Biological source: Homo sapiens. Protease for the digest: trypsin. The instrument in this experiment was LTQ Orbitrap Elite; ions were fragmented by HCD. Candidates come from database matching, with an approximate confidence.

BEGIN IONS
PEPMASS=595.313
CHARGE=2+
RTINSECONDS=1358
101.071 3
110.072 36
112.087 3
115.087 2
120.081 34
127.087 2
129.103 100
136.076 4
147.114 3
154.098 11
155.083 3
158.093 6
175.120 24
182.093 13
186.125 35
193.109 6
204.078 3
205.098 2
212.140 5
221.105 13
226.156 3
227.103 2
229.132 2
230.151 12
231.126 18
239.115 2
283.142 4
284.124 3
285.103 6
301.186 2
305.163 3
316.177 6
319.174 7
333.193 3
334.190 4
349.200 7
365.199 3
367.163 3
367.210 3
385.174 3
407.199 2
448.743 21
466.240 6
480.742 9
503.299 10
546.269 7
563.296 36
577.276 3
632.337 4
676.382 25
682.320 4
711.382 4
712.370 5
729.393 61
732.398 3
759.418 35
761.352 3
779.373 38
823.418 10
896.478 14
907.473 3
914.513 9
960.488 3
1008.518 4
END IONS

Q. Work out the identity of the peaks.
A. 175.120 = y1 +R, 466.240 = y4 +SGF, 563.296 = y5 +P, 676.382 = y6 +L, 823.418 = y7 +M[Oxidation], 480.742 = y8^2+ +H, 230.151 = b2 +TK, 367.210 = b3 +H, 158.093 = y1-NH3, 305.163 = y2-NH3, 546.269 = y5-NH3, 759.418 = y7-CH4SO, 896.478 = y8-CH4SO, 448.743 = y8-CH4SO^2+, 212.140 = b2-H2O, 349.200 = b3-H2O, 110.072 = imm. H, 112.087 = imm. R-NH3, 120.081 = imm. F

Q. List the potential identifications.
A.
- TKHM[Oxidation]LPSGFR, near certain, 98%

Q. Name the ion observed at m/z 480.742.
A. m/z 480.742 = y8^2+; the last 8 residues (HMLPSGFR), charge 2+.

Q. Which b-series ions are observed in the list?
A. b2 and b3.

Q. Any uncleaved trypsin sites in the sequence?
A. Missed after K2; count 1.